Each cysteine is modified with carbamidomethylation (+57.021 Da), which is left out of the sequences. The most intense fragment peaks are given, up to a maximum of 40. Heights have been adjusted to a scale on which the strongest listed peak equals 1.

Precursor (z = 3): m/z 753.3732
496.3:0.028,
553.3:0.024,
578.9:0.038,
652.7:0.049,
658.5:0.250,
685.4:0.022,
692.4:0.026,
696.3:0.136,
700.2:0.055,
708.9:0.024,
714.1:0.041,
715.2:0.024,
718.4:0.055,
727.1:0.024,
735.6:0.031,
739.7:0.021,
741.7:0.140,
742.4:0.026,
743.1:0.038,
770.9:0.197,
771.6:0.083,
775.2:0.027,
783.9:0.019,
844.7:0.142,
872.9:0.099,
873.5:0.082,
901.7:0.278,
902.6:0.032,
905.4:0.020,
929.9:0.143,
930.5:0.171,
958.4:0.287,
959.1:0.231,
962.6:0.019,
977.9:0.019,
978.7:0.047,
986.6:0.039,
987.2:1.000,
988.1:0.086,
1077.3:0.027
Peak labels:
- 692.4: y8
- 905.4: y11
- 578.9: y14²⁺
- 685.4: y17²⁺
- 714.1: y18²⁺
- 770.9: y20²⁺
- 844.7: y21²⁺
- 872.9: y22²⁺
- 901.7: y23²⁺
- 929.9: y24²⁺
- 958.4: y25²⁺
- 987.2: y26²⁺
- 658.5: y26³⁺
- 696.3: y27³⁺
- 718.4: b9
- 553.3: b8-H2O
- 700.2: b9-H2O
Putative IDs: {"DGLGGGGGFGGGGGVGHGGGVGIGFGGGK": 0.99}
Chemical formula: C96H144N32O32 | Theoretical neutral mass: 2257.0624 Da | Share of listed intensity explained: 69% | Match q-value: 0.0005 | Measured neutral mass: 2257.098 Da

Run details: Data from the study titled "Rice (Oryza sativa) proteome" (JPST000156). Source species: Oryza sativa. Shotgun proteogenomics of undifferentiated cultured rice cells to build a proteome database that maps peptides to the rice genome and finds novel gene features. Tryptic digests were analysed unfractionated or after strong cation exchange or isoelectric focusing fractionation. Conditions of this sample: material: undifferentiated cultured cells; extract: tryptic digest; fraction: IEF fraction 5. Proteolysis was carried out with trypsin. Spectra were acquired on LTQ Orbitrap. Expect fragment mass errors of up to 0.5 m/z.